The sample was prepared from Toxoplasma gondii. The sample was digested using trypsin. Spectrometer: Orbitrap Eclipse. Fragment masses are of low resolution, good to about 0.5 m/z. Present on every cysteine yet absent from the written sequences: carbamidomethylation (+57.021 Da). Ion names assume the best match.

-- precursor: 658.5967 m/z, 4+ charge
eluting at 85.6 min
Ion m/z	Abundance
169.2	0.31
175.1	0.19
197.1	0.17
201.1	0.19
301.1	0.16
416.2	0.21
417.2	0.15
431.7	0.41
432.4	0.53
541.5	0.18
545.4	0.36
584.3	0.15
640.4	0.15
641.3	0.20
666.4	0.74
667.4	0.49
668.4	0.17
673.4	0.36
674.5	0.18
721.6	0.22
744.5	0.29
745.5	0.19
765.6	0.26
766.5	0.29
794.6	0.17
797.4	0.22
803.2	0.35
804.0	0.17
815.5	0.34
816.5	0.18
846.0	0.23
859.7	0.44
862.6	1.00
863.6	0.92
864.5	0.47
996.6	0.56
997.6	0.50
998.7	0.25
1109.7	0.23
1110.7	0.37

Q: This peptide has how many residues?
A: The peptide is 24 residues long.

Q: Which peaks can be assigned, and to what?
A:
175.1	y1+ +R
416.2	y4+ +AAV
545.4	y5+ +E
673.4	y6+ +Q
744.5	y7+ +A
815.5	y8+ +A
1109.7	y20++
301.1	b3+ +GDQ
721.6	b13++
803.2	b14++ +Y
859.7	b15++ +L
641.3	b6-NH3+
674.5	y6+ 13C
816.5	y8+ 13C

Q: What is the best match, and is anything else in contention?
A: GDQLDEKEKVVAEYLVAAQEAAVR (confidence 0.99)